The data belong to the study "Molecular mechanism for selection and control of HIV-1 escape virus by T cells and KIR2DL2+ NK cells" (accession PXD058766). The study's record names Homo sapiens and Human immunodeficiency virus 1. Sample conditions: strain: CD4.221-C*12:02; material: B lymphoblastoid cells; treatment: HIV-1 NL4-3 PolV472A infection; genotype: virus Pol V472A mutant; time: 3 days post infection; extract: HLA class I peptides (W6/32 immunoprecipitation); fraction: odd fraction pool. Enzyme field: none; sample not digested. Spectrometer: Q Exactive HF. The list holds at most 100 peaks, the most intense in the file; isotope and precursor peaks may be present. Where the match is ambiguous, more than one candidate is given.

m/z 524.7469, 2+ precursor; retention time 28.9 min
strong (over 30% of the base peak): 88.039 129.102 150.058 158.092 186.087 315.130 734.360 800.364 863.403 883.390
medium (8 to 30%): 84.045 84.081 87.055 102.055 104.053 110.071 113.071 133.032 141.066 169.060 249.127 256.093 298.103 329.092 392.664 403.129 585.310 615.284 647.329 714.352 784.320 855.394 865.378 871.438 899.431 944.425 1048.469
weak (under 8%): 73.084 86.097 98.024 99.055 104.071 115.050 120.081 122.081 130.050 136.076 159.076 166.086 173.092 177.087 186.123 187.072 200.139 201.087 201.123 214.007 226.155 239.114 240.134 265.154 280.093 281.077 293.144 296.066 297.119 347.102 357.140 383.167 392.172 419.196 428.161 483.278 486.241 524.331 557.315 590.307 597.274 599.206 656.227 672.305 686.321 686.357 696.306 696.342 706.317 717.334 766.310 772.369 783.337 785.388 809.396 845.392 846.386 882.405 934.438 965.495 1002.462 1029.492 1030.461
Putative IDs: {"NAESGRGQVM": 0.99}
Modifications: none | Theoretical neutral mass: 1047.4767 Da | Precursor mass error: +2.4 ppm | Matched intensity: 56% | Bond coverage: 9 of 9 | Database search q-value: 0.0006 | From protein: Interleukin-32 (IL32, P24001) | Protein positions: 77-86 | Taxon: Homo sapiens
Identified fragments: 84.045 is imm E-H2O | 87.055 is a1 | 102.055 is imm E | 104.053 is imm M | 150.058 is y1 | 158.092 is a2 | 169.060 is b2-NH3 | 173.092 is int(AE-CO) | 186.087 is b2 | 201.087 is int(AE) | 249.127 is y2 | 297.119 is b3-H2O | 298.103 is b3-NH3 | 315.130 is b3 | 392.172 is b8-NH3^2+ | 590.307 is y5 | 597.274 is b6-H2O | 615.284 is b6 | 647.329 is y6 | 672.305 is b7 | 717.334 is y7-NH3 | 734.360 is y7 | 772.369 is a8 | 783.337 is b8-NH3 | 800.364 is b8 | 845.392 is y8-H2O | 863.403 is y8 | 871.438 is a9 | 882.405 is b9-NH3 | 899.431 is b9 | 934.438 is y9